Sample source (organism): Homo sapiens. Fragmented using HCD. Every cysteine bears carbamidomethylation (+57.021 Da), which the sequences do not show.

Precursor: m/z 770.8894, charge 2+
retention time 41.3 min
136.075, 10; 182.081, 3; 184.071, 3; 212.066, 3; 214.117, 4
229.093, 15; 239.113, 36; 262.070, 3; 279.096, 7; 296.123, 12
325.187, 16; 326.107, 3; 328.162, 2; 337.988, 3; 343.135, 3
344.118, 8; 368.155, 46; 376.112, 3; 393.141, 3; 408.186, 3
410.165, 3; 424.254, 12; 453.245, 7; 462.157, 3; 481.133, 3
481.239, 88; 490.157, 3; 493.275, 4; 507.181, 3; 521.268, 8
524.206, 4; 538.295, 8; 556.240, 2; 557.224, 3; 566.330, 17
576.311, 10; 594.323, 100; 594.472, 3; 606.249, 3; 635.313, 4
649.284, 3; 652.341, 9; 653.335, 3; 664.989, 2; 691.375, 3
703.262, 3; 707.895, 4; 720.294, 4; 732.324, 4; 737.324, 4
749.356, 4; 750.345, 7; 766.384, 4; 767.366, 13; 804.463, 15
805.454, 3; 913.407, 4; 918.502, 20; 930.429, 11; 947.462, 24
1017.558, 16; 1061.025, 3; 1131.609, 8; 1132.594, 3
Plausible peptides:
1. THEIIPINVNNNY [secure]
Modifications: none | Chemical formula: C68H105N19O22 | Calculated mass: 1539.7682 Da | Explained intensity: 80% | Bond coverage: 11 of 12 | Source protein: Protein sprouty homolog 1 (SPRY1, O43609) | Position in protein: 77-89 | Stretches of unproven order: T1-H2
Explained peaks:
mz,ion
136.075,Imm-Y
182.081,y1+
214.117,NV internal
229.093,NN internal
239.113,b2+
279.096,y2-NH3+
296.123,y2+
325.187,PIN internal
328.162,NVN internal
343.135,NNN internal
368.155,b3+
393.141,y3-NH3+
410.165,y3+
424.254,PINV internal
453.245,a4+
481.239,b4+
493.275,HEII internal
507.181,y4-NH3+
524.206,y4+
538.295,PINVN internal
566.330,a5+
576.311,b5-H2O+
594.323,b5+
606.249,y5-NH3+
652.341,PINVNN internal
691.375,b6+
720.294,y6-NH3+
737.324,y6+
804.463,b7+
918.502,b8+
930.429,y8-NH3+
947.462,y8+
1131.609,b10+